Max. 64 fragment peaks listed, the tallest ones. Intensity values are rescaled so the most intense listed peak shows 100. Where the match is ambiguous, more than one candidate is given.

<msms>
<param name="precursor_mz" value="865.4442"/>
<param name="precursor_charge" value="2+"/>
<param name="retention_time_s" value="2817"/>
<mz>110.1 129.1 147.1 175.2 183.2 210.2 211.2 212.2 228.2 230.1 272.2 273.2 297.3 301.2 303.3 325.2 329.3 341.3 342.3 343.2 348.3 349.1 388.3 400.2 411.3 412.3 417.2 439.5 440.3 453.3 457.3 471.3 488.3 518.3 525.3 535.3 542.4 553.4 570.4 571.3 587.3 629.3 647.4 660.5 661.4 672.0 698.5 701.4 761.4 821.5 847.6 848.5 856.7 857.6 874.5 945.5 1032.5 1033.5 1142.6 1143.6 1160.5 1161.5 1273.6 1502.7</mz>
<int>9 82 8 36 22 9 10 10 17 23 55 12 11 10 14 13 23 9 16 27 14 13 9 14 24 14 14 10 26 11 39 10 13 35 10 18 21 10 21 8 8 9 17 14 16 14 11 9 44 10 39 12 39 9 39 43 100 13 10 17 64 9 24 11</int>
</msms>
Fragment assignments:
y1	175.2
y2	303.3
y3	417.2
y4	518.3
y5	647.4
y6	761.4
y7	874.5
y8	945.5
y9	1032.5
y10	1160.5
y11	1273.6
y13	1502.7
b2	228.2
b3	342.3
b4	457.3
b5	570.4
b6	698.5
y3-NH3	400.2
y5-H2O	629.3
y10-H2O	1142.6
y10-NH3	1143.6
b2-H2O	210.2
b2-NH3	211.2
b3-NH3	325.2
b4-NH3	440.3
b5-NH3	553.4
a5	542.4
parent-H2O^2+	856.7
b5 M+1	571.3
y9 M+1	1033.5
y10 M+1	1161.5
Top candidate: KVNDLQSALNETNQR [firm]
Mass error: -0.9 ppm; Explained intensity: 56%; Backbone bonds with an ion: 13 of 14; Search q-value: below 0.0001; Taxon: Salmonella phage

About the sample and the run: This one is from Salmonella phage SPN3US. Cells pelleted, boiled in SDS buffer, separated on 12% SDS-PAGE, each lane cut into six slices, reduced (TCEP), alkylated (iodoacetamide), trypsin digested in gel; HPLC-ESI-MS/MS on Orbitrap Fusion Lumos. Recorded for this sample: material: cells; medium: M9CA medium with glucose. Protein cleavage by trypsin. The instrument in this experiment was Orbitrap Fusion Lumos. The fragment scans are low resolution (about ±0.5 m/z).